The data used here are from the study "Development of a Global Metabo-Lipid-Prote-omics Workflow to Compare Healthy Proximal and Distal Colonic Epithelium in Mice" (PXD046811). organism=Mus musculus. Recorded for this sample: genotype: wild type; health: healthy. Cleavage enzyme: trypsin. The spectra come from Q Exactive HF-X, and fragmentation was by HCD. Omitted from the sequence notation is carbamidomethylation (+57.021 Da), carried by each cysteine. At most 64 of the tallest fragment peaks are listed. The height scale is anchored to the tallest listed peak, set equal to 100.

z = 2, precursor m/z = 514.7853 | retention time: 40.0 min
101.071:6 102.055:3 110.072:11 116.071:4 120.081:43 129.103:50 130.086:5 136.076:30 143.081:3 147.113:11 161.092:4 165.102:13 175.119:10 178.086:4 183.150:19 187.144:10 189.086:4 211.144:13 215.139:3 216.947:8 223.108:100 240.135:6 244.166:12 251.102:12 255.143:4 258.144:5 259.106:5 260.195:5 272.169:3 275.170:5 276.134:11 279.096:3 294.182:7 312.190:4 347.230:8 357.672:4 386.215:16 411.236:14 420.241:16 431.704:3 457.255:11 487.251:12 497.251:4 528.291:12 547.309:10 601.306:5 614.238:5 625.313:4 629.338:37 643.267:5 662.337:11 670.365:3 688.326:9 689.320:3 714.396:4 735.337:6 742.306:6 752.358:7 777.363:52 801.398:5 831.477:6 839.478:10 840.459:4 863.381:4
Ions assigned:
- 629.338: y(7)
- 386.215: y(4)
- 420.241: y(9)^2
- 411.236: y(9)-H2O^2
- 528.291: y(6)
- 457.255: y(5)
- 839.478: y(9)
- 175.119: y(1)
- 258.144: a(3)
- 161.092: a(2)
- 189.086: b(2)
Proposed peptide: STPLTAAPGGR via the M+1 peak (prob. 0.75); none of these (prob. 0.25)
Neutral mass: 1027.556 Da (M+1 peak)
Probably mixed in: SYDDAESLK [z=2] - y(1) 147.113, b(2) 251.102, y(2) 260.195, y(3) 347.230, y(5) 547.309, y(6) 662.337, y(7) 777.363